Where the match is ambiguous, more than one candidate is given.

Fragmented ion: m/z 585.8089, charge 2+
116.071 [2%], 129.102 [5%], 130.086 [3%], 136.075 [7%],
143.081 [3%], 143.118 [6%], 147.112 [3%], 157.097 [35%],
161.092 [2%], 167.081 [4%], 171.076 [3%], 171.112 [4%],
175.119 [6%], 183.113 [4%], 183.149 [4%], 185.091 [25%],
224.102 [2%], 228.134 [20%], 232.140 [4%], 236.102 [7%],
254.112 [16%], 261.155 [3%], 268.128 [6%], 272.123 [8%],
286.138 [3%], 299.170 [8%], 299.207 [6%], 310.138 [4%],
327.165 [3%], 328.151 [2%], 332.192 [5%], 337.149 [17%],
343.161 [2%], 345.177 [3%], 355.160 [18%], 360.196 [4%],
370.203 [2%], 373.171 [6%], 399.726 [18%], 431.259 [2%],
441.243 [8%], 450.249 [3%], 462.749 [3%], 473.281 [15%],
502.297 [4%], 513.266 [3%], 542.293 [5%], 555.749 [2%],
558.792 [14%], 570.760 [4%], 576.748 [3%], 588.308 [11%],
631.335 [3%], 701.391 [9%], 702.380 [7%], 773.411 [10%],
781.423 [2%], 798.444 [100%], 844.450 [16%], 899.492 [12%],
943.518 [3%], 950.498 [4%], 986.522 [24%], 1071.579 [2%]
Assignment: SPSTPLDLQGR
Probability correct: 0.99
Could also be: -
Molecular formula: C49H83N15O18
Calculated mass: 1169.6041 Da
Explained intensity: 64%
Bonds covered: 10 of 10
Measured neutral mass: 1169.603 Da
Order taken from the database: none
Fragment ions:
798.444: y7
157.097: a2
185.091: b2
986.522: y9
399.726: y7^2
355.160: b4-H2O
254.112: b3-H2O
473.281: y4
899.492: y8
588.308: y5
701.391: y6
441.243: y8-H2O^2
299.170: int(LQG)
272.123: b3
175.119: y1
373.171: b4
268.128: int(PST-H2O)
542.293: y10^2
167.081: b2-H2O
232.140: y2
360.196: y3
450.249: y8^2
286.138: int(PST)
345.177: a4
781.423: y7-NH3
Likely co-fragmented peptide: VGAVAAAEAVANK [z=2] - y1 147.112, b3 228.134, y2 261.155, y3 332.192, y4 431.259, y5 502.297, y6 631.335, y7 702.380, y8 773.411, y9 844.450, y10 943.518, y12 1071.579

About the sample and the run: The analysed material came from Marchantia polymorpha. Recorded for this sample: run type: fraction series; material: thallus with rhizoids; pooled conditions: Tak-1, Tak-2, Mpfer-1, Mpmri-1; extract: strong cation exchange fractionation; fraction: SCX fraction 5. Cleaved with trypsin. Data were collected with HCD fragmentation on Q Exactive Plus.